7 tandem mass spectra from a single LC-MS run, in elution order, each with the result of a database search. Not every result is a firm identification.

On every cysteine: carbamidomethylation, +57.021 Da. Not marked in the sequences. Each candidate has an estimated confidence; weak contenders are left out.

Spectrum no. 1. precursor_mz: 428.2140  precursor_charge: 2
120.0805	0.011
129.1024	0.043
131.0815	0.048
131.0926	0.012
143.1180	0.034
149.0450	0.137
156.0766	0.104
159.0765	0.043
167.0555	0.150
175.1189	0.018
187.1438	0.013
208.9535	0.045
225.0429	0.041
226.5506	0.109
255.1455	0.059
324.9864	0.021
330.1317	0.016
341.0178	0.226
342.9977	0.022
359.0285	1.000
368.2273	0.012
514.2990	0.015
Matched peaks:
156.0766 → y1 +H
255.1455 → y2 +V
368.2273 → y3 +I
159.0765 → b2 +TG
131.0815 → a2
Call: TGDDVIVH - 60%

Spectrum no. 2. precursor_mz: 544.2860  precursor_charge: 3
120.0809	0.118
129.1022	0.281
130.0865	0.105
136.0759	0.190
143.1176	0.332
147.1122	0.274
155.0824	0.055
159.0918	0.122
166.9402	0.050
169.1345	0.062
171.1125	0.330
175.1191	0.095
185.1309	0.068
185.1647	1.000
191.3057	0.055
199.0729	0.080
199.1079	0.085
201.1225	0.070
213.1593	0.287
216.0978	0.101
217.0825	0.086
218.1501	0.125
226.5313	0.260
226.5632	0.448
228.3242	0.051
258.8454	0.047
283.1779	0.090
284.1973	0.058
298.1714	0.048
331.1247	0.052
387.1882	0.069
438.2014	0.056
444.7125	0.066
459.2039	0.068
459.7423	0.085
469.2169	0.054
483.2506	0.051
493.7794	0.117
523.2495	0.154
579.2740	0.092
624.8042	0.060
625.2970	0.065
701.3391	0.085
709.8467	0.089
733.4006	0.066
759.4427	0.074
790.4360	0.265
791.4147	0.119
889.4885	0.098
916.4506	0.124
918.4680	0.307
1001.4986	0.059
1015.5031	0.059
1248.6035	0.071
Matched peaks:
147.1122 → y1 +K
218.1501 → y2 +A
918.4680 → y8
459.7423 → y8^2
1248.6035 → y11 +DTN
624.8042 → y11^2
709.8467 → y13^2 +AV
213.1593 → b2 +VI
284.1973 → b3 +A
129.1022 → y1-18
130.0865 → y1-17
201.1225 → y2-17
1015.5031 → y9-17
701.3391 → y13-17^2
185.1647 → a2
283.1779 → int(PGK)
331.1247 → int(DTN)
387.1882 → int(AVDT)
159.0918 → imm(W)
Call: VIAVDTNPGKEAW(+31.99)AK - 35%

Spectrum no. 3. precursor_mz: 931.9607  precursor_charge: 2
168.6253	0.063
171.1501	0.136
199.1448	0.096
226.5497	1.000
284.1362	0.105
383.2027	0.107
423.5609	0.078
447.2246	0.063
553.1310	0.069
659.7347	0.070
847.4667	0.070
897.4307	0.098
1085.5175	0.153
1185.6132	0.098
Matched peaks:
284.1362 → y2 +HQ
383.2027 → y3 +V
897.4307 → y9
1085.5175 → y11 +TS
199.1448 → b2 +VV
171.1501 → a2
Call: VVTDTYVTSADGTGIVHQ - 90%
Chemical formula: C80H127N21O30 | Precursor mass error: +0.6 ppm | Explained intensity: 32%

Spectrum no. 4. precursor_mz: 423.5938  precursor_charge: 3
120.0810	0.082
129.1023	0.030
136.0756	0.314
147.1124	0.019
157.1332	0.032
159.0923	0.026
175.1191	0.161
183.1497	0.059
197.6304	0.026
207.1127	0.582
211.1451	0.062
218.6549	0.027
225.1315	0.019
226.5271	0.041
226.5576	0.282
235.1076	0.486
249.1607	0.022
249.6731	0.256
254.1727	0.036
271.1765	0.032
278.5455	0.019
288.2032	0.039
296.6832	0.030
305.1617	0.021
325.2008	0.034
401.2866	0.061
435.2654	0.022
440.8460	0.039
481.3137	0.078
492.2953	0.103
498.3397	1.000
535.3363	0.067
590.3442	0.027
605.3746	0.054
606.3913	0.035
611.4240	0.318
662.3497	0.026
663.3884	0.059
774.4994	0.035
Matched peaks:
175.1191 → y1 +R
288.2032 → y2 +I
401.2866 → y3 +I
498.3397 → y4 +P
249.6731 → y4^2
611.4240 → y5 +L
271.1765 → y2-17
481.3137 → y4-17
183.1497 → int(LP-28)
211.1451 → int(LP)
136.0756 → imm(Y)
Call: HLSRYLPIIR isolated at M+1 - 98%
Chemical formula: C59H98N18O13 | Explained intensity: 51%

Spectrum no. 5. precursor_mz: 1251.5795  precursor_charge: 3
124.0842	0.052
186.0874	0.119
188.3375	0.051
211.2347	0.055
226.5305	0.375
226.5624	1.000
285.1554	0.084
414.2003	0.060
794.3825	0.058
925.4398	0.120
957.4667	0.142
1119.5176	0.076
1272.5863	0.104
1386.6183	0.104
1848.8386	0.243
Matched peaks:
957.4667 → y9
1272.5863 → y11 +WE
1386.6183 → y12 +N
1848.8386 → y16
186.0874 → b2 +AN
285.1554 → b3 +V
414.2003 → b4 +E
Call: ANVEPTSGASGM(+15.99)TLAEITSAPTTYNWEYTSSSSGLR - 60%

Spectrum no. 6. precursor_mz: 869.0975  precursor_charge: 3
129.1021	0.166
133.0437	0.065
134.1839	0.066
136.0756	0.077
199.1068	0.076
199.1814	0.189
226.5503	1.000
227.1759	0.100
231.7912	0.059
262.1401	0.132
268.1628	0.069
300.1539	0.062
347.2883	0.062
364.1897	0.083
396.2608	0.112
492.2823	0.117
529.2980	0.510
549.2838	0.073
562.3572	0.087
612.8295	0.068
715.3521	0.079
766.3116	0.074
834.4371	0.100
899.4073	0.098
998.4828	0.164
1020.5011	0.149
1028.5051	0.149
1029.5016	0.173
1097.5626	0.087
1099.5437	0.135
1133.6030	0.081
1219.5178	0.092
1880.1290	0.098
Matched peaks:
492.2823 → y4
834.4371 → y7 +DLN
1020.5011 → y9 +DA
1133.6030 → y10 +L
899.4073 → b9
998.4828 → b10 +V
1097.5626 → b11 +V
549.2838 → b11^2
129.1021 → y1-18
133.0437 → imm(C(cam))
Call: AESADKPEAVVLCTLDADLNPTFK isolated at M+1 - 90%
Chemical formula: C113H182N28O40S | Explained intensity: 24%

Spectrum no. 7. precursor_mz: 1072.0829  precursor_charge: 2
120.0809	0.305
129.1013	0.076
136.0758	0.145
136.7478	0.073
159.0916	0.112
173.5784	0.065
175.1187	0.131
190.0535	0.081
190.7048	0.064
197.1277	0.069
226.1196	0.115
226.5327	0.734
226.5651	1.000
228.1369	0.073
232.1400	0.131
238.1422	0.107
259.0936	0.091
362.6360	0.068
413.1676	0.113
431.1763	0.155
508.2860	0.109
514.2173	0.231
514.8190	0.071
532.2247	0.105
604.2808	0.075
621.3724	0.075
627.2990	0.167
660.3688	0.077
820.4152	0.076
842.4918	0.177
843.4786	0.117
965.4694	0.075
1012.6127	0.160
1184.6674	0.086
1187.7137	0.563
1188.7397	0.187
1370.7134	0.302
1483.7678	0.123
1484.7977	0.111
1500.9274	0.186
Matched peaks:
175.1187 → y1 +R
232.1400 → y2 +G
842.4918 → y8
1012.6127 → y10 +GI
1184.6674 → y12 +GN(+0.98)
1370.7134 → y14 +GE
1483.7678 → y15 +L
660.3688 → b7
120.0809 → imm(F)
Call: SALAFGLLGEGN(+0.98)GIPVVAMLGR - 75%

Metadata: Sampled organism(s): Fomitopsis pinicola. Enzyme used for proteolysis: trypsin. Mass spectrometer: Orbitrap Exploris 480.